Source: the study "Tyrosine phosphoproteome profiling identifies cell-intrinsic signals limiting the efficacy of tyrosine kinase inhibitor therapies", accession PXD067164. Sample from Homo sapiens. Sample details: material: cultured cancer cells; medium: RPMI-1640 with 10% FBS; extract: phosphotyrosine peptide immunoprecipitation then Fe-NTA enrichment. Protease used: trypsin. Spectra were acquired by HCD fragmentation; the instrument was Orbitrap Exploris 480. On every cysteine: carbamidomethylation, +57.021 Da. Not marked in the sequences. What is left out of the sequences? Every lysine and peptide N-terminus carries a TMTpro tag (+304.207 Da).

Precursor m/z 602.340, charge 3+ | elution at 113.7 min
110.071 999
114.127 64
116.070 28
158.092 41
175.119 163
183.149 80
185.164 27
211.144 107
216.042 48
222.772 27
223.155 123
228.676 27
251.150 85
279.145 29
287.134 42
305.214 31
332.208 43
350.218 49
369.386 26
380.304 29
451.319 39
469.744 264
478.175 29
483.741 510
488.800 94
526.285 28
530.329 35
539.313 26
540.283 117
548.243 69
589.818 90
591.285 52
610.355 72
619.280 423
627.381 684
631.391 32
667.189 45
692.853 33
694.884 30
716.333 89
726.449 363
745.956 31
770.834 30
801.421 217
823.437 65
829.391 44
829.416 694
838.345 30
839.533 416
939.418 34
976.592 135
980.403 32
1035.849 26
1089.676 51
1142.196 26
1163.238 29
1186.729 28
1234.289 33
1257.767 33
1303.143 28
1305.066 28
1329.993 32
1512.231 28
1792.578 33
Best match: Y[+79.9663]APLHLVPLIER
P(correct): 99%
Mods: phosphorylation on Y1
Chemical formula: C76[13C]7H135N18[15N]2O22P
Calculated mass: 1803.9973 Da
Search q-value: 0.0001
Residues the ladder does not order: I10-E11
Peaks accounted for: y1 (175.119), y4 (530.329), y5 (627.381), y6 (726.449), y7 (839.533), y8 (976.592), y8^2+ (488.800), y9 (1089.676), y10 (1186.729), y11 (1257.767), b1 (548.243), b2 (619.280), b3 (716.333), b4 (829.416), b5^2+ (483.741), b6^2+ (540.283), b7^2+ (589.818), b9^2+ (694.884), y1-NH3 (158.092), y2-NH3 (287.134), y5-NH3 (610.355), a2 (591.285), a4 (801.421), int. PL-CO (183.149), int. PL (211.144), int. LH-CO (223.155), int. LH (251.150), int. HLV (350.218), imm(H) (110.071), imm(Y(ph)) (216.042), intact tag (305.214)